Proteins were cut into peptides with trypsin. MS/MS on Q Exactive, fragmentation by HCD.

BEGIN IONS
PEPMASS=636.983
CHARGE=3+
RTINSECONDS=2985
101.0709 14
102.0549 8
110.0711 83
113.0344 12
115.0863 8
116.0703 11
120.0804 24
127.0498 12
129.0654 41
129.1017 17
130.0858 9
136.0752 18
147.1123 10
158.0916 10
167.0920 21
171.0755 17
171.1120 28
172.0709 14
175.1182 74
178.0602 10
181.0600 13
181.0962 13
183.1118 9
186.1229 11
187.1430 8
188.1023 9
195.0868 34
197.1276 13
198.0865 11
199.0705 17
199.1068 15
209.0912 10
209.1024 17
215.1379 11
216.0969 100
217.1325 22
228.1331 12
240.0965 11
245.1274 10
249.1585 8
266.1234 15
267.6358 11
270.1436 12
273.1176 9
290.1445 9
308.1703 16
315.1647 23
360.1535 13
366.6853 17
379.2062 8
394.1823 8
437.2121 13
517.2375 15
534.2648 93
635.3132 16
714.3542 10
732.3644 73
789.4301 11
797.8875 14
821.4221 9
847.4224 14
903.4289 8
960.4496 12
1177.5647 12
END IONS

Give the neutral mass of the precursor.
Evaluating 3 × (m/z − 1.00728) gives 1907.927 Da.

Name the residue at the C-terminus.
R, that is, arginine.

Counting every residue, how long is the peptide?
A total of 18 residues.

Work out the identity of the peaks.
imm. Q: 101.0709
imm. H: 110.0711
imm. F: 120.0804
y1-NH3: 158.0916
int. GH-CO: 167.0920
int. LG: 171.1120
int. GN: 172.0709
y1: 175.1182
int. PT-H2O: 181.0962
a2: 188.1023
int. GH: 195.0868
b2-H2O: 198.0865
b2-NH3: 199.0705
int. PT: 199.1068
int. HA: 209.1024
b2: 216.0969
int. PF-CO: 217.1325
int. PF: 245.1274
int. GHA: 266.1234
y4 2+: 267.6358
y2-NH3: 273.1176
y2: 290.1445
int. LGH: 308.1703
b3: 315.1647
int. PFD: 360.1535
y6 2+: 366.6853
int. LGHA: 379.2062
int. GHAQ: 394.1823
y3: 437.2121
y4-NH3: 517.2375
y4: 534.2648
y5: 635.3132
y6-H2O: 714.3542
y6: 732.3644
y15 2+: 797.8875
b8: 821.4221
y16 2+: 847.4224
y8: 903.4289
y9: 960.4496
b12: 1177.5647

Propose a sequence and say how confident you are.
TNVLGHAQQGGNPTPFDR
ID confidence: 0.99

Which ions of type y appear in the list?
y1, y2, y3, y4, y5, y6, y8, y9, y15 and y16.

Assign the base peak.
The identity of the m/z 216.0969 peak is b2: the first 2 residues (TN), charge 1+.

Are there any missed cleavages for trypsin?
None present.

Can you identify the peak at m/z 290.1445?
m/z: 290.1445 | Ion: y2 | Description: the last 2 residues (DR), charge 1+